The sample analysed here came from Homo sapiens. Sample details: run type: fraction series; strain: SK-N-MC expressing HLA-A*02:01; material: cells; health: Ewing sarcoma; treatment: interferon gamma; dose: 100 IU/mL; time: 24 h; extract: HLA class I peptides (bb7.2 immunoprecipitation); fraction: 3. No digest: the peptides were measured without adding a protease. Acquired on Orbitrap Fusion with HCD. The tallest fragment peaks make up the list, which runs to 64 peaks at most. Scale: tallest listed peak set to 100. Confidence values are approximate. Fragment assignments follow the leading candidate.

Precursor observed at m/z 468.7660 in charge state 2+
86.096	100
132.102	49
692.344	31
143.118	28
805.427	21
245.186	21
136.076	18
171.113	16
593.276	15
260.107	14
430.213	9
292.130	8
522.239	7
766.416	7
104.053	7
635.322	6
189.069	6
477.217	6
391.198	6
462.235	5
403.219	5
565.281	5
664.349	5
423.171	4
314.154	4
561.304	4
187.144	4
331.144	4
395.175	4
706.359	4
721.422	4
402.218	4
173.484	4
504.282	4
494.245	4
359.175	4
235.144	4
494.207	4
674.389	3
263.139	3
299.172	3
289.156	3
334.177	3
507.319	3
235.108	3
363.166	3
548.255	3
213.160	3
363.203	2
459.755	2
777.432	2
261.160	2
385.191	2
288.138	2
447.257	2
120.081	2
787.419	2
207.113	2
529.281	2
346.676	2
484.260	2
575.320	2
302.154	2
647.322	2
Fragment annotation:
ion	m/z
y1+ +L	132.102
y2+ +L	245.186
y4+ +YV	507.319
y7+ +MGA	766.416
b2+ +AV	171.113
b3+ +M	302.154
b4+ +G	359.175
b5+ +A	430.213
b6+ +Y	593.276
b7+ +V	692.344
b8+ +L	805.427
b8-H2O+	787.419
a2+	143.118
a5+	402.218
a6+	565.281
a7+	664.349
a8+	777.432
internal MG	189.069
internal AY-CO	207.113
internal VL	213.160
internal AY	235.108
internal YV-CO	235.144
internal MGA	260.107
internal YV	263.139
internal VMG	288.138
internal GAY	292.130
internal AYV	334.177
internal GAYV	391.198
internal MGAY	423.171
internal AYVL	447.257
L/I immonium	86.096
M immonium	104.053
Y immonium	136.076
Possible sequences:
* AVMGAYVLL [almost certain, 99%]
PTMs: none
Formula: C44H73N9O11S
Calculated monoisotopic mass: 935.5150 Da
Mass error: +2.6 ppm
Protein: Signal peptidase complex catalytic subunit SEC11C (SEC11C, Q9BY50)
Position in protein: 180-188
Taxon: Homo sapiens
Residues whose order the peaks leave open: A1-V2